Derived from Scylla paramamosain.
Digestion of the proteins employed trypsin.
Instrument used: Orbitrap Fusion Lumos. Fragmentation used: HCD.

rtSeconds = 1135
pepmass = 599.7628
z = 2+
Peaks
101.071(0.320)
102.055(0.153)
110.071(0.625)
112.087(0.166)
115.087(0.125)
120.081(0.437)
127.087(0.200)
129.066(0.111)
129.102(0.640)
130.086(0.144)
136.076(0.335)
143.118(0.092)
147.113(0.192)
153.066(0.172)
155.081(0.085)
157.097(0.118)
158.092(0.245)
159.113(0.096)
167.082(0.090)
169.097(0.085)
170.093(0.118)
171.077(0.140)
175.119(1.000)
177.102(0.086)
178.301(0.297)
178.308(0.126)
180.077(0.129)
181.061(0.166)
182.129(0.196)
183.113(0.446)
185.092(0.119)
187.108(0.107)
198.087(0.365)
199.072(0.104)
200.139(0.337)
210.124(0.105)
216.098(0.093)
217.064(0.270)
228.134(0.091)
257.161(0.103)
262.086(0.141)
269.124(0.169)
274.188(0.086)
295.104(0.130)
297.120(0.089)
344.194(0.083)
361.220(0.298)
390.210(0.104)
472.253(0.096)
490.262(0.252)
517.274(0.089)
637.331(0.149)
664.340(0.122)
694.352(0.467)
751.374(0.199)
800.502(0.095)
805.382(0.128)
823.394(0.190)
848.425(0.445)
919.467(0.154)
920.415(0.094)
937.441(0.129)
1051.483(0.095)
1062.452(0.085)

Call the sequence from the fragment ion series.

Precursor (2+) at m/z 599.7628: neutral mass 1197.511 Da.

In the y series, reading runs from the C-terminus and begins at water plus a proton (19.018):
y1 175.119: +156.101 = R
y2 274.188: +99.069 = V
y3 361.220: +87.032 = S
y4 490.262: +129.042 = E
y5 637.331: +147.069 = F
y6 694.352: +57.021 = G
y7 823.394: +129.042 = E
y8 937.441: +114.047 = N
y9 1051.483: +114.042 = N
Last y ion to whole peptide (MH+): 147.04 = M(+15.99)

The match is the peptide M[Oxidation]NNEGFESVR. Its calculated mass is 1197.508 Da.

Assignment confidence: firm, 99%
Fragment matches:
imm. E: 102.06
imm. R-NH3: 112.09
imm. F: 120.08
y_1-NH3: 158.09
y_1: 175.12
b_2-CH4SO: 198.09
y_2-NH3: 257.16
b_2: 262.09
y_2: 274.19
y_3-NH3: 344.19
y_3: 361.22
y_4-H2O: 472.25
y_4: 490.26
y_5: 637.33
y_6: 694.35
y_7-H2O: 805.38
y_7: 823.39
y_8-NH3: 920.42
y_8: 937.44
y_9: 1051.48